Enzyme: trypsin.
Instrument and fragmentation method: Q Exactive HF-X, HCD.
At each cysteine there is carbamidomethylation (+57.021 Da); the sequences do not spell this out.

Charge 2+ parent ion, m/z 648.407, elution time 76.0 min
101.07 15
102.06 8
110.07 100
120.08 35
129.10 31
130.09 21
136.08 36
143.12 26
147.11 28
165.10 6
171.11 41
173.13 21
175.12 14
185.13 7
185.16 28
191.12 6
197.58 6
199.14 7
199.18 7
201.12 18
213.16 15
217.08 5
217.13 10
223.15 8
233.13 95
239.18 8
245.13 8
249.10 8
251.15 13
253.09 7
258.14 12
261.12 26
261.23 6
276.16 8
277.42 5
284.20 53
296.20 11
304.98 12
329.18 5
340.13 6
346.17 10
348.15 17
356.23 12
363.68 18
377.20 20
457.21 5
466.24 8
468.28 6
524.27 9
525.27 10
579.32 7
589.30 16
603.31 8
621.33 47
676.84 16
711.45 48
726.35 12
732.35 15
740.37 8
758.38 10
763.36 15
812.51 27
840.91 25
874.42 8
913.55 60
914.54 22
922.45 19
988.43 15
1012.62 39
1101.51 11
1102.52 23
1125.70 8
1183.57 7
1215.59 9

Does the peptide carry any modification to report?
None.

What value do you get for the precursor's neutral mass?
The calculation (m/z − 1.00728) × 2 returns 1294.799 Da.

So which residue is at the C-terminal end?
Arginine, i.e. R.

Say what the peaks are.
ion	m/z
y1	175.12
y6	711.45
y6++	356.23
y7	812.51
y8	913.55
y9	1012.62
y10	1125.70
b2	171.11
b3	284.20
a2	143.12

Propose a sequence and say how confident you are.
  AVIVTTPVNILR - 0.99

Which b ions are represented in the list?
b2 and b3.

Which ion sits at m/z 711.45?
What appears at m/z 711.45 is y6, namely the last 6 residues (PVNILR), charge 1+.

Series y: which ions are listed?
y1, y6, y7, y8, y9 and y10.